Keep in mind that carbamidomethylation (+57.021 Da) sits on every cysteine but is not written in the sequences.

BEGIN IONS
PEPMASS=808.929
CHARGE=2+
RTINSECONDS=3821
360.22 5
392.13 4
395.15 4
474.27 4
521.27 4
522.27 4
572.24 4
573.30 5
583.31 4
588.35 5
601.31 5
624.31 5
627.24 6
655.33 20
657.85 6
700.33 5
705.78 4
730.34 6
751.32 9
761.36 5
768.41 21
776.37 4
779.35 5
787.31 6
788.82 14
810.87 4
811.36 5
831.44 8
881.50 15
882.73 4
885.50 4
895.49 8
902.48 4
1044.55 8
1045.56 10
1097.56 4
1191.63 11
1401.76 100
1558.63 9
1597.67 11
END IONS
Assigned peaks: b5 573.30 | y6 655.33 | y7 768.41 | b7-H2O 831.44 | y8 881.50 | y9 1044.55 | y9 13C 1045.56 | y10 1191.63 | y12 1401.76
Interpretation: NTPLFYIIGQHSAR
Est. probability: 90%
PTMs: none | Chemical formula: C74H113N21O20 | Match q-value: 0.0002 | Observed mass: 1615.843 Da | Order not fixed by the main ion series: N1-T2, P3-L4, G9-R14

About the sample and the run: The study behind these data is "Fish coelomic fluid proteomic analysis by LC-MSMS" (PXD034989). The protease here was trypsin. Instrument = timsTOF Pro.